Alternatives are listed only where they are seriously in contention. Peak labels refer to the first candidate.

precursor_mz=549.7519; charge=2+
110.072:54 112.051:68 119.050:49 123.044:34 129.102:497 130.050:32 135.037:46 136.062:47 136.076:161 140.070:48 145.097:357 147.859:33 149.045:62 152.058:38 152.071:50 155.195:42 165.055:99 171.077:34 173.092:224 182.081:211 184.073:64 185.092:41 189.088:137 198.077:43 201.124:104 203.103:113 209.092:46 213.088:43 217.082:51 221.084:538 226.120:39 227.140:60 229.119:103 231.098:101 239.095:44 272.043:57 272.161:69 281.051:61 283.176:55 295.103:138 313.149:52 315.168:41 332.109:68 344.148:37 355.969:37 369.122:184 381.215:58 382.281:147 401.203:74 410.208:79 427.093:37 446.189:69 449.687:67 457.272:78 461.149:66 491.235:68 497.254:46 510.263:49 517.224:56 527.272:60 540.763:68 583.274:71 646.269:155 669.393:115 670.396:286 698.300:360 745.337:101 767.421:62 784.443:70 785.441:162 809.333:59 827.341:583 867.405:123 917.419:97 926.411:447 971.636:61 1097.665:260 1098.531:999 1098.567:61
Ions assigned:
827.341	y7
926.411	y8
698.300	y6
145.097	a2
173.092	b2
182.081	y1
136.076	imm. Y
917.419	b9
401.203	b4
583.274	y5
272.161	b3
446.189	int(DSDK)
332.109	int(EDS)
809.333	y7-H2O
381.215	y3
315.168	int(DKA)
344.148	int(VED)
Likeliest peptide: TAVEDSDKAY - near certain
Mods: none
Formula: C46H71N11O20
Calculated monoisotopic mass: 1097.4877 Da
Mass error: +1.4 ppm
Intensity explained: 31%
Organism: Homo sapiens
Precursor neutral mass: 1097.489 Da
Stretches of unproven order: T1-A2, S6-D7, K8-A9

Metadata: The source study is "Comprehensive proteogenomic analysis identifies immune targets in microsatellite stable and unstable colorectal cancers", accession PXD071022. The sample was sourced from Homo sapiens. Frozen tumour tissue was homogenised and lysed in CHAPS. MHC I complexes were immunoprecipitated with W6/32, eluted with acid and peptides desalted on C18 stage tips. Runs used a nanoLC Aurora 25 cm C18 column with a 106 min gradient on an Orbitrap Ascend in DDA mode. Sample conditions: material: primary tumor tissue (sigmoid colon); clinical group: colon adenocarcinoma; extract: HLA class I peptides (W6/32 immunoprecipitation). The samples were not digested with a protease. Source instrument: Orbitrap Ascend.